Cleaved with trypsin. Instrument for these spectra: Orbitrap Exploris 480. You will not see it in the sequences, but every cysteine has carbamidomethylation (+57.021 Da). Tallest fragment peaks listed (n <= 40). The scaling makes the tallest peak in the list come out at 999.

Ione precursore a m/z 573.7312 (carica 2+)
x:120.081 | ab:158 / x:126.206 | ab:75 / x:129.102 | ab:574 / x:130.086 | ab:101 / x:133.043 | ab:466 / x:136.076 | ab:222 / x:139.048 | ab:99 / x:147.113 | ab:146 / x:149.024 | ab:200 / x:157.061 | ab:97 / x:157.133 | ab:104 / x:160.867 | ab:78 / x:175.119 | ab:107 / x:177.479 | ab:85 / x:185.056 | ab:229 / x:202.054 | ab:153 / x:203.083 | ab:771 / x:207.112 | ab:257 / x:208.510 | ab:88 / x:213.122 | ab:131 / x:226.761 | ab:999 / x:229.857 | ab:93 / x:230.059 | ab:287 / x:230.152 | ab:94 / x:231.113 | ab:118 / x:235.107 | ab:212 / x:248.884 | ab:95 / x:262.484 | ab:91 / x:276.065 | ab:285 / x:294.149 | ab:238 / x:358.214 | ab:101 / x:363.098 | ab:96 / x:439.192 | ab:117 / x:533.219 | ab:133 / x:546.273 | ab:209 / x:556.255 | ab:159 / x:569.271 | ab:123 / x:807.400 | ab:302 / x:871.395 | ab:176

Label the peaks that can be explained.
147.113: y1 +K, 294.149: y2 +M(+15.99), 569.271: y4 +FQ, 871.395: y7 +STN, 276.065: b2 +CD, 363.098: b3 +S, 129.102: y1-H2O, 130.086: y1-NH3, 230.152: y2-CH4SO, 807.400: y7-CH4SO, 133.043: a1, 120.081: imm. F

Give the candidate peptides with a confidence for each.
1. CDSTNFQM(+15.99)K: 99%

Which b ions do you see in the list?
b2 and b3.

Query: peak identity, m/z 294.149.
Assignment for m/z 294.149: y2, i.e. the last 2 residues (MK), charge 1+.